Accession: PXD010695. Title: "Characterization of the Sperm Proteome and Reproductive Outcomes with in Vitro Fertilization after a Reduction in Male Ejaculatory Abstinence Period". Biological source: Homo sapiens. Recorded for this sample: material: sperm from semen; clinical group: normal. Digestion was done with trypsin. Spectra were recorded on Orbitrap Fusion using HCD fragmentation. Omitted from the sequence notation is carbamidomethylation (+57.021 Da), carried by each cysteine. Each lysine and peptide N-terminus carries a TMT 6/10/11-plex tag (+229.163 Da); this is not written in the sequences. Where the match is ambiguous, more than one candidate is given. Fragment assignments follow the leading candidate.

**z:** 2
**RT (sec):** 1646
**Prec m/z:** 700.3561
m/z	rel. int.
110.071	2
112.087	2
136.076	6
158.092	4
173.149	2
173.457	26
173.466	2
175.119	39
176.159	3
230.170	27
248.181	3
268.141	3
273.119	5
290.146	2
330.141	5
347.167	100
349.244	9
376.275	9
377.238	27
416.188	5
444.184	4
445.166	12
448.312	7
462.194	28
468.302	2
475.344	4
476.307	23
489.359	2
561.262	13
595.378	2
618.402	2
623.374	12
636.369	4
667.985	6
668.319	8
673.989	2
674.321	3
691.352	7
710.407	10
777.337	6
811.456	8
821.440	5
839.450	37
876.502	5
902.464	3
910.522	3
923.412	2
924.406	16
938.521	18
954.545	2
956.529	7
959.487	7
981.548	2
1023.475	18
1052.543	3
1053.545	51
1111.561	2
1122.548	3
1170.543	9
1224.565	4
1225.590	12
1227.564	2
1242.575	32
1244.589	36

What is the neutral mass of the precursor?
First m/z − 1.00728, then × 2: 1398.698 Da.

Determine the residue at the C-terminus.
R = arginine.

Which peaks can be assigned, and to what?
112.087	immonium R-NH3
158.092	y1-NH3
175.119	y1
230.170	intact tag
273.119	y2-NH3
290.146	y2
330.141	y3-NH3
347.167	y3
349.244	a1
377.238	b1
444.184	y4-H2O
445.166	y4-NH3
448.312	a2
462.194	y4
476.307	b2
561.262	y5
595.378	a3
623.374	b3
691.352	p-H2O^2+
710.407	b4
777.337	y7
811.456	a5
821.440	b5-H2O
839.450	b5
910.522	a6
924.406	y8
938.521	b6
1023.475	y9
1053.545	b7
1225.590	b9

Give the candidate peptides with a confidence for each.
FVFSEVN[Deamidated]GDR - very high

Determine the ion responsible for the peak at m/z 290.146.
For m/z 290.146, the assignment is y2: the last 2 residues (DR), charge 1+.

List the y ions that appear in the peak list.
y1, y2, y3, y4, y5, y7, y8 and y9.

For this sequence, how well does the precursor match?
m/z (calc) = 700.3564; error = -0.4 ppm.

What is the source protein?
Protein-glutamine gamma-glutamyltransferase 4 (TGM4, P49221), residues 384 to 393.